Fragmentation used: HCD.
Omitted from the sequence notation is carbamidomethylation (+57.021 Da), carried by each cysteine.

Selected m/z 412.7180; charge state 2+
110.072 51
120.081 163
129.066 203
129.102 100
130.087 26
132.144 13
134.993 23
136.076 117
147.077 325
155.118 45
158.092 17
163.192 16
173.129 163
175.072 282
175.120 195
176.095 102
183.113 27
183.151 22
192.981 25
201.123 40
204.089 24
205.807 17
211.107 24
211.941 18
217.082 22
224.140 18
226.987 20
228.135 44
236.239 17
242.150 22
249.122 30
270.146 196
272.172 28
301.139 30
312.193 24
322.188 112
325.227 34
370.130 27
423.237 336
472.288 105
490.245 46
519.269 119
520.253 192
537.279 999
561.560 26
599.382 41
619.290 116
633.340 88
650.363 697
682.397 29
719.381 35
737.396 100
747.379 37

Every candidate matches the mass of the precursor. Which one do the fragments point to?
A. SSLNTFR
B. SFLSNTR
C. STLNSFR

Best fit: A
Matching the b and y ions to the spectrum gives 7 for A, 2 for B and 3 for C.

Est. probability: 0.99
Assignments: 175.120 = y1, 322.188 = y2, 423.237 = y3, 537.279 = y4, 650.363 = y5, 737.396 = y6, 175.072 = b2, 158.092 = y1-NH3, 519.269 = y4-H2O, 520.253 = y4-NH3, 633.340 = y5-NH3, 719.381 = y6-H2O, 270.146 = b3-H2O, 147.077 = a2, 173.129 = internal SL-CO, 183.113 = internal SL-H2O, 201.123 = internal SL, 228.135 = internal LN, 249.122 = internal TF, 120.081 = immonium F